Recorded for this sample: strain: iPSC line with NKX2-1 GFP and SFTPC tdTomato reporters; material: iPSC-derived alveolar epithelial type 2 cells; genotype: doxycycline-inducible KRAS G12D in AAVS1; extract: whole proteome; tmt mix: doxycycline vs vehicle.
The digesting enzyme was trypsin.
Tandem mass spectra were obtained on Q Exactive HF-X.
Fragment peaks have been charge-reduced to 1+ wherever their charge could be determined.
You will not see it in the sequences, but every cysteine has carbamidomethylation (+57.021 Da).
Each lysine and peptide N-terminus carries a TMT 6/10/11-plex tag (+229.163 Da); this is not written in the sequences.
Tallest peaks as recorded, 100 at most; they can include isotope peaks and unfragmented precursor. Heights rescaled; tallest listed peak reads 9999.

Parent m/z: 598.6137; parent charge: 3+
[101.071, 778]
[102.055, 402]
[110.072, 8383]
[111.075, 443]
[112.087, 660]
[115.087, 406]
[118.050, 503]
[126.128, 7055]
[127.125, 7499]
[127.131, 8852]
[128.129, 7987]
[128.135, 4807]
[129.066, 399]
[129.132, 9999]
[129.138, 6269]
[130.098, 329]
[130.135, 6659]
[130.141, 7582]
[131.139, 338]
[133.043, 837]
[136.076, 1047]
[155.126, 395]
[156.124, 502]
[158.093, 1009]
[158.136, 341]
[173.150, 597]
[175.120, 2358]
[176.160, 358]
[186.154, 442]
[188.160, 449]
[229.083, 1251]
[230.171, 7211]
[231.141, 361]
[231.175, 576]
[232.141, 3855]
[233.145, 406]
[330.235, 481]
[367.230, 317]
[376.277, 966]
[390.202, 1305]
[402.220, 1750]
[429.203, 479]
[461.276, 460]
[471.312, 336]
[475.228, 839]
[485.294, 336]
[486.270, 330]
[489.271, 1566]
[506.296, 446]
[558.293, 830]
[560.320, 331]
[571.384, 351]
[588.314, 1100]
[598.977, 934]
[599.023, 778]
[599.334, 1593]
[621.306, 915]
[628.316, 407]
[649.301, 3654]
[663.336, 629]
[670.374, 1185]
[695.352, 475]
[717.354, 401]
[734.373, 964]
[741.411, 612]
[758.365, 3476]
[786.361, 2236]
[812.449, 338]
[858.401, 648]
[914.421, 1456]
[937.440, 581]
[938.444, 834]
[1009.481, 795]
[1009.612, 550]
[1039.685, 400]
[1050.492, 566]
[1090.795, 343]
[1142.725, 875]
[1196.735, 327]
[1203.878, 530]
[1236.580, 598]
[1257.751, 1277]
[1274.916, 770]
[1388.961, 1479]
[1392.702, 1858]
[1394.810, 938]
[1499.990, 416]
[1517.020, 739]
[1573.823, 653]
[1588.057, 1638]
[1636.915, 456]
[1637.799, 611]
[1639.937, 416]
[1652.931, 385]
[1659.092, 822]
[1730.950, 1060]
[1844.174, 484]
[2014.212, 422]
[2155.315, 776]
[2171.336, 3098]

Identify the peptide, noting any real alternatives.
CVCHAGYELGADGR, confident, 99%

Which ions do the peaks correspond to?
175.120 is y1 | 232.141 is y2 | 475.228 is y5 | 588.314 is y6 | 717.354 is y7 | 937.440 is y9 | 390.202 is b1 | 489.271 is b2 | 649.301 is b3 | 786.361 is b4 | 429.203 is b5++ | 914.421 is b6 | 158.093 is y1-NH3 | 461.276 is a2 | 621.306 is a3 | 758.365 is a4 | 102.055 is imm(E) | 110.072 is imm(H) | 112.087 is imm(R-NH3) | 133.043 is imm(C(cam)) | 136.076 is imm(Y) | 230.171 is tag ion | 126.128 is tag reporter | 127.125 is tag reporter | 127.131 is tag reporter | 128.129 is tag reporter | 128.135 is tag reporter | 129.132 is tag reporter | 129.138 is tag reporter | 130.135 is tag reporter | 130.141 is tag reporter | 131.139 is tag reporter | 111.075 is imm(H) isotope | 231.175 is tag ion isotope | 233.145 is y2 isotope

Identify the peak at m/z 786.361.
The signal at m/z 786.361 is annotated b4: the first 4 residues (CVCH), charge 1+.

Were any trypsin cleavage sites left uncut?
No missed sites.